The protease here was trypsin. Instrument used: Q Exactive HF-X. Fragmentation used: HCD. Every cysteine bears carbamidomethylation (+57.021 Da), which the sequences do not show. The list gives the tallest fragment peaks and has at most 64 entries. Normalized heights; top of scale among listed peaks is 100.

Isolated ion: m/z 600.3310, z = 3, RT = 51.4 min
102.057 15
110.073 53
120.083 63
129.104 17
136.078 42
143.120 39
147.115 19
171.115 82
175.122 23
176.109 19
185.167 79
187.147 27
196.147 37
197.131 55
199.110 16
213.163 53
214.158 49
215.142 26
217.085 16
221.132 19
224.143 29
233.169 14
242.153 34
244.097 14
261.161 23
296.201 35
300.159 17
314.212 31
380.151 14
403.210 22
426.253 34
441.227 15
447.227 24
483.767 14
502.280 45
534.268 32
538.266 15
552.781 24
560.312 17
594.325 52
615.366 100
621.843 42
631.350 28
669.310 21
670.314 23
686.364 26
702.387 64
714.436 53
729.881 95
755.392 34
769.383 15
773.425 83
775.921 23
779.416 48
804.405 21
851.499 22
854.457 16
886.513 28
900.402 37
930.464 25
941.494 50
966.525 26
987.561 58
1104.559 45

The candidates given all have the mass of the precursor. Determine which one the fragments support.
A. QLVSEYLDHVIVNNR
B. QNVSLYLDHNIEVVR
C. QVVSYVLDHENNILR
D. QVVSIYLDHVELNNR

A, namely QLVSEYLDHVIVNNR.

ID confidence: high, 99%
Fragment assignments: 102.057 imm E, 110.073 imm H, 136.078 imm Y, 175.122 y1, 214.158 a2, 224.143 b2-H2O, 242.153 b2, 380.151 internal-SEY, 403.210 y3, 426.253 y7++, 483.767 y8++, 502.280 y4, 534.268 b9-H2O++, 594.325 prec-H2O+++, 615.366 y5, 621.843 y10++, 686.364 y11++, 714.436 y6, 729.881 y12++, 779.416 y13++, 851.499 y7, 930.464 b8-H2O, 966.525 y8
Likely co-fragmented peptide: VLTLAAALNEGK (2+), giving 147.115 y1, 213.163 b2, 314.212 b3, 447.227 y4, 560.312 y5, 631.350 y6, 702.387 y7, 773.425 y8, 886.513 y9, 987.561 y10